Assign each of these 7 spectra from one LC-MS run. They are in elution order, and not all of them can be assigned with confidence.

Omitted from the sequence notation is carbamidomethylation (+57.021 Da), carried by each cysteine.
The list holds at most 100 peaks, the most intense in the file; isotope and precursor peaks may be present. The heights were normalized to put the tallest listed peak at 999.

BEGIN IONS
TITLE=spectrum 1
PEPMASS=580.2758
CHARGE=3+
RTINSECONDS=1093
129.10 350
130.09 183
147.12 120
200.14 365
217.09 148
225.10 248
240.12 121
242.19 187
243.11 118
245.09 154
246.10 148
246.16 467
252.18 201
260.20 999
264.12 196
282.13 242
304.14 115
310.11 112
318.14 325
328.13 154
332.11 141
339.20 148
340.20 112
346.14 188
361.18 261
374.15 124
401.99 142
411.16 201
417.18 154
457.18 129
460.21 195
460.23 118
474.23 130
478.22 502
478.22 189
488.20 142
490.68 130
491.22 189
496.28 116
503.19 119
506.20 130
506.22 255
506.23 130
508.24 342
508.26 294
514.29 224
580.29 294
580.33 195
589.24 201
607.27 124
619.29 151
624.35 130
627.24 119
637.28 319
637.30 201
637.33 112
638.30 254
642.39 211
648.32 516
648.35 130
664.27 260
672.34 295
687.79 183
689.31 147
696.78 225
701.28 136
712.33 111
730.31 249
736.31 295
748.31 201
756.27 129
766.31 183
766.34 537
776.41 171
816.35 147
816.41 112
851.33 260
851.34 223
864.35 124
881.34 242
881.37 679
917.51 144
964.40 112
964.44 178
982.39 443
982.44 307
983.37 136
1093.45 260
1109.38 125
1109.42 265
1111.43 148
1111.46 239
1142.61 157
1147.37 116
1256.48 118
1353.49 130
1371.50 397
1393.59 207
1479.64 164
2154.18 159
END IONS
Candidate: NLKSEEDM(ox)KGSEDLK
Chance of being right: 60%
Not ruled out: another sequence or form 40%
Peak labels: 260.20 y2, 648.32 y6, 776.41 y7, 1479.64 b13, 130.09 y1-NH3, 339.20 b3-NH3

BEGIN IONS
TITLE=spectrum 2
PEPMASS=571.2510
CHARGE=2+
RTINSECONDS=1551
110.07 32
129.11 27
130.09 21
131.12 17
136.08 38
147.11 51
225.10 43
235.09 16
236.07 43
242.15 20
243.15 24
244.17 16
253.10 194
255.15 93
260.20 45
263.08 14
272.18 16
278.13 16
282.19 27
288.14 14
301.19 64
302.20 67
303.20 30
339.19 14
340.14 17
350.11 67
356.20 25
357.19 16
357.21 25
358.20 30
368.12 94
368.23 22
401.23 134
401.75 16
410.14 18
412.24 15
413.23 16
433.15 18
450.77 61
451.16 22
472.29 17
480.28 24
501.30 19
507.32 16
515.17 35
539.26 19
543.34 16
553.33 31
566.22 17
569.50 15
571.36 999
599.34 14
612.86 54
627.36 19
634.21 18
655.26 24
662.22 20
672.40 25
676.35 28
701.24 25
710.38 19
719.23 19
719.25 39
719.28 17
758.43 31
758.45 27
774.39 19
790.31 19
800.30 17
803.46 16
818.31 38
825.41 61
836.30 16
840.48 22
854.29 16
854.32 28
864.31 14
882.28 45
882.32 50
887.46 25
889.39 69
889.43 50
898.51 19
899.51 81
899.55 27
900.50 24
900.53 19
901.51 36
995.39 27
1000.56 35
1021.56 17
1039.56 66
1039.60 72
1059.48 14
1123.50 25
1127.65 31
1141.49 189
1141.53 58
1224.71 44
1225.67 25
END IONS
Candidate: DHDM(ox)FGYIK
Chance of being right: 99%
Not ruled out: nothing close
Elemental formula: C51H72N12O16S | Backbone bonds with an ion: 7 of 8 | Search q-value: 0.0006 | Taxon: Mus musculus
Peak labels: 147.11 y1, 260.20 y2, 480.28 y4, 627.36 y5, 774.39 y6, 889.43 y7, 253.10 b2, 368.12 b3, 515.17 b4, 662.22 b5, 719.25 b6, 882.32 b7, 995.39 b8, 130.09 y1-NH3, 350.11 b3-H2O, 701.24 b6-H2O, 864.31 b7-H2O, 225.10 a2, 854.32 a7, 539.26 p-CH4SO²⁺, 410.14 internal DM(ox)F, 110.07 immonium H, 136.08 immonium Y

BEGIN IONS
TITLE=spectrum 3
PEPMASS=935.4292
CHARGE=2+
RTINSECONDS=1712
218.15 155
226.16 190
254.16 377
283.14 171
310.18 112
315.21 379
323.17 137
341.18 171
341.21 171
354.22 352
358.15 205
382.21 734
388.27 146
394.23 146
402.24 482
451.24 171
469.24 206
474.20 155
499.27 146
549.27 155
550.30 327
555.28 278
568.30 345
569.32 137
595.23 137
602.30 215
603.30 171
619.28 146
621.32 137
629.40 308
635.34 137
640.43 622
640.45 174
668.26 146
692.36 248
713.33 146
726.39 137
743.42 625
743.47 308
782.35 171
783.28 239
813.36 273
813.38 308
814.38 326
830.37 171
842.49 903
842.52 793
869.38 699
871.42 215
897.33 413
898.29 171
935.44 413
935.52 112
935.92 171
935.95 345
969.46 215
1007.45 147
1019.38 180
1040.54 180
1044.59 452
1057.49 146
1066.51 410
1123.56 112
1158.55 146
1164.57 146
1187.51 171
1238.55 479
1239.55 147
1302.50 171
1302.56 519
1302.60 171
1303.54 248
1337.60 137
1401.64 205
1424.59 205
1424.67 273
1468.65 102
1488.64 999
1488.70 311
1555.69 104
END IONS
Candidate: GAPGVSVDM(ox)NITYM(ox)SPAK
Chance of being right: 99%
Not ruled out: nothing close
Elemental formula: C79H128N20O28S2 | Backbone bonds with an ion: 12 of 17 | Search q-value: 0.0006 | Taxon: Mus musculus
Peak labels: 218.15 y2, 402.24 y4, 549.27 y5, 813.38 y7, 1302.56 y11, 1401.64 y12, 1488.70 y13, 871.42 y16²⁺, 283.14 b4, 382.21 b5, 469.24 b6, 830.37 b9, 1057.49 b11, 1158.55 b12, 1468.65 b14, 1555.69 b15, 1424.67 y13-CH4SO, 814.38 y15-NH3²⁺, 550.30 b7-H2O, 354.22 a5, 935.44 p²⁺, 341.18 internal PGVS, 555.28 internal PGVSVD

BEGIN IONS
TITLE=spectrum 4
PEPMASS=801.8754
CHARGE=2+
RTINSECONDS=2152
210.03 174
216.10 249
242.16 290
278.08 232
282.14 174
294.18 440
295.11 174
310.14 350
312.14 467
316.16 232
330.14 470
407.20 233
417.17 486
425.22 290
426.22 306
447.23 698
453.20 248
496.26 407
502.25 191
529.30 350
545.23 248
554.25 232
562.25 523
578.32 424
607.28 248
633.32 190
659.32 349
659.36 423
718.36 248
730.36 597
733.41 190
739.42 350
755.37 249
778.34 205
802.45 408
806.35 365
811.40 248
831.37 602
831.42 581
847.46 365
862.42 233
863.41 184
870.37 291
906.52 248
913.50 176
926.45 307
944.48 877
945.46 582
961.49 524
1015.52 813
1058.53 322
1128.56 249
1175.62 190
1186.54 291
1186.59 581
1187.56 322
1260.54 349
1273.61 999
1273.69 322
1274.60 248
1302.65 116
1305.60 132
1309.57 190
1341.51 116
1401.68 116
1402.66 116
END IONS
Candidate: NSQSGNALTAYAMFK
Chance of being right: 99%
Not ruled out: nothing close
Elemental formula: C69H107N19O23S | Backbone bonds with an ion: 11 of 14 | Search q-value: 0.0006 | Taxon: Mus musculus
Peak labels: 294.18 y2, 425.22 y3, 496.26 y4, 659.32 y5, 730.36 y6, 831.42 y7, 944.48 y8, 1015.52 y9, 1186.59 y11, 1273.61 y12, 1401.68 y13, 330.14 b3, 417.17 b4, 1309.57 b13, 407.20 y7-H2O²⁺, 312.14 b3-H2O, 1274.60 y12 iso1

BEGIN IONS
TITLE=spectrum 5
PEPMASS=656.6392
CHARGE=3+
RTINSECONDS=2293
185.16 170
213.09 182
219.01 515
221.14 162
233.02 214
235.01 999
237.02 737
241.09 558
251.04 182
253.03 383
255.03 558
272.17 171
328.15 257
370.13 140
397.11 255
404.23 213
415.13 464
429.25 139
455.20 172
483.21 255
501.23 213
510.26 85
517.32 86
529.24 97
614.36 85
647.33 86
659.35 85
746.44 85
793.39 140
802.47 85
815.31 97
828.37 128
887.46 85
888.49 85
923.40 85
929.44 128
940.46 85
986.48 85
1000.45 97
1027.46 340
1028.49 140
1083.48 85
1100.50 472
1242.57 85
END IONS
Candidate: EEEIPETISFEM(ox)LDAAK
Chance of being right: 90%
Not ruled out: nothing close
Elemental formula: C85H134N18O33S | Backbone bonds with an ion: 4 of 16 | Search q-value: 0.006 | Taxon: Mus musculus
Peak labels: 793.39 y7, 940.46 y8, 501.23 b4, 828.37 b7, 1028.49 b9, 241.09 b2-H2O, 370.13 b3-H2O, 483.21 b4-H2O

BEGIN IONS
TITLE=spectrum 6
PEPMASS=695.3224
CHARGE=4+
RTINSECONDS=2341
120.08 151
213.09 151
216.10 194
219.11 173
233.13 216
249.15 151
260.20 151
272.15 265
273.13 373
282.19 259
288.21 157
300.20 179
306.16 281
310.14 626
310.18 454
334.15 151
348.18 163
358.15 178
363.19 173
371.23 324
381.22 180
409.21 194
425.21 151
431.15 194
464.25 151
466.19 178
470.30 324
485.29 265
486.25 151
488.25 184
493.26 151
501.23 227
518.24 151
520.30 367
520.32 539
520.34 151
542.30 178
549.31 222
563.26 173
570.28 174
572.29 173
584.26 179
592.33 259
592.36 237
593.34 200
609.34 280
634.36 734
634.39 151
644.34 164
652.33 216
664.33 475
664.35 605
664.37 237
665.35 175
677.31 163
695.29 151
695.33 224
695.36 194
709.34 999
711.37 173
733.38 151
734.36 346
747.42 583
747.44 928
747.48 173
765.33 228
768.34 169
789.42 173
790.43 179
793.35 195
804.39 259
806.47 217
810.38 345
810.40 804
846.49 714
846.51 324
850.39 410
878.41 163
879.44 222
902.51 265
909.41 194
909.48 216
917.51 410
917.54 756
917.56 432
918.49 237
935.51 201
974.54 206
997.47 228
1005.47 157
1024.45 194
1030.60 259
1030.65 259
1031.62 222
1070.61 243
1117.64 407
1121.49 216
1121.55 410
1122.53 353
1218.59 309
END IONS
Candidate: FSKEEIDQM(ox)FAAFPPDVTGNLDYK
Chance of being right: 90%
Not ruled out: nothing close
Elemental formula: C126H184N28O41S | Backbone bonds with an ion: 9 of 23 | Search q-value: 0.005 | Taxon: Mus musculus
Peak labels: 310.18 y2, 425.21 y3, 652.33 y5, 709.34 y6, 810.40 y7, 909.48 y8, 1121.55 y10, 1218.59 y11, 734.36 b6, 120.08 immonium F

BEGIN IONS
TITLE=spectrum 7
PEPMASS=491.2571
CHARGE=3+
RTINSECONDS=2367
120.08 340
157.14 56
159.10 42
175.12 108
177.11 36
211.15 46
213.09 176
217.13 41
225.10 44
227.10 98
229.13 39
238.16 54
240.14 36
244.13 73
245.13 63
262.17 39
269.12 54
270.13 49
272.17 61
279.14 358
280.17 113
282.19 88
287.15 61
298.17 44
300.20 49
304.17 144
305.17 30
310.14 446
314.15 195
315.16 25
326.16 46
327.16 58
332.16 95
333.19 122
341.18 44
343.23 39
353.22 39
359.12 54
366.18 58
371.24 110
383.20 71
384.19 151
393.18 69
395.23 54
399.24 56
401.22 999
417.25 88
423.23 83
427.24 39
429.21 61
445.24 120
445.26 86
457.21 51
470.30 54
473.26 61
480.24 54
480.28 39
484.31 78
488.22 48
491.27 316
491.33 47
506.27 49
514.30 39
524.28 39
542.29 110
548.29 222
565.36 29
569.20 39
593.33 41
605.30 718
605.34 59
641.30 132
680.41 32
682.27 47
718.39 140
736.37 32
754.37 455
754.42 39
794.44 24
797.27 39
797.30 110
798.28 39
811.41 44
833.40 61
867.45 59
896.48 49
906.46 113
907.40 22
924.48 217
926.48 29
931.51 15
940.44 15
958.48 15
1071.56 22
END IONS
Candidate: IPSFPPDLGFPER
Chance of being right: 99%
Not ruled out: nothing close
Elemental formula: C70H102N16O19 | Backbone bonds with an ion: 8 of 12 | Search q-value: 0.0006 | Taxon: Mus musculus
Peak labels: 401.22 y3, 548.29 y4, 605.30 y5, 718.39 y6, 833.40 y7, 298.17 b3, 445.24 b4, 542.29 b5, 754.37 b7, 867.45 b8, 924.48 b9, 1071.56 b10, 383.20 y3-H2O, 384.19 y3-NH3, 524.28 b5-H2O, 736.37 b7-H2O, 906.46 b9-H2O, 417.25 a4, 896.48 a9, 429.21 internal PSFP

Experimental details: The sample originates from Mus musculus. The study asks whether trimethylamine N-oxide (TMAO), elevated when brown adipose tissue fails in heart failure, impairs cardiac mitochondria. Cardiac mitochondrial fractions from wild-type mice infused with TMAO or PBS were separated by SDS-PAGE; each lane was cut into 7 gel sections and each section digested and injected in duplicate. Recorded for this sample: run type: fraction series; material: cardiac mitochondria; extract: SDS-PAGE in-gel tryptic digest. The enzyme used for digestion was trypsin. Instrument: TripleTOF 5600.